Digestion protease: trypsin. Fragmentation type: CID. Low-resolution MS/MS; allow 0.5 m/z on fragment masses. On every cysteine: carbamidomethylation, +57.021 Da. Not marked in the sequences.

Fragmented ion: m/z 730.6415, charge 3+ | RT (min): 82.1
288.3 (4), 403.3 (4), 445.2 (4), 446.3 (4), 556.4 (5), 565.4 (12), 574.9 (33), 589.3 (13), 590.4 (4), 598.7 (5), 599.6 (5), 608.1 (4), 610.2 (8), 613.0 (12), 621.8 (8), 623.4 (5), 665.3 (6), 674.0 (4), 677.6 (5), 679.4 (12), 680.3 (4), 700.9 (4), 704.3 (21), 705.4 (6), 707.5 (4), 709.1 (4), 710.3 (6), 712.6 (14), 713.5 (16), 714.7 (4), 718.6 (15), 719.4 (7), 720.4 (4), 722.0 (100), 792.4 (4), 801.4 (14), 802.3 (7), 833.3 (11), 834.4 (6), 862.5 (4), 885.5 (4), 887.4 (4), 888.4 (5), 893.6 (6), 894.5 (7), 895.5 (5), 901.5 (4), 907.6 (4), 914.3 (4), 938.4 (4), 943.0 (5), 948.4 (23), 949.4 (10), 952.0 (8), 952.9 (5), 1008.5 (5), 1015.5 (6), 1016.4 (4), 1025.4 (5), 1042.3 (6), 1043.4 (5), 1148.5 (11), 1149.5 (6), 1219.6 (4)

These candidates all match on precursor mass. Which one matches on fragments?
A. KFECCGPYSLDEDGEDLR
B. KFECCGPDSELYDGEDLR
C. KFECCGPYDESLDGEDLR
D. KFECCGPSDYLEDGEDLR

Choose A, KFECCGPYSLDEDGEDLR.

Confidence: 99%
Interpreted peaks: y2 (288.3) | y3 (403.3) | b9(2+) (565.4) | y10(2+) (574.9) | y5 (589.3) | y5 iso1 (590.4) | b10-H2O(2+) (613.0) | b10(2+) (621.8) | b11(2+) (679.4) | y6 (704.3) | y6 iso1 (705.4) | b13(2+) (801.4) | y7 (833.3) | y7 iso1 (834.4) | y15(2+) (893.6) | b15(2+) (894.5) | y8 (948.4) | y8 iso1 (949.4) | b16(2+) (952.0) | b17(2+) (1008.5) | b8-NH3 (1025.4) | b8 (1042.3) | b8 iso1 (1043.4) | y10 (1148.5) | y10 iso1 (1149.5)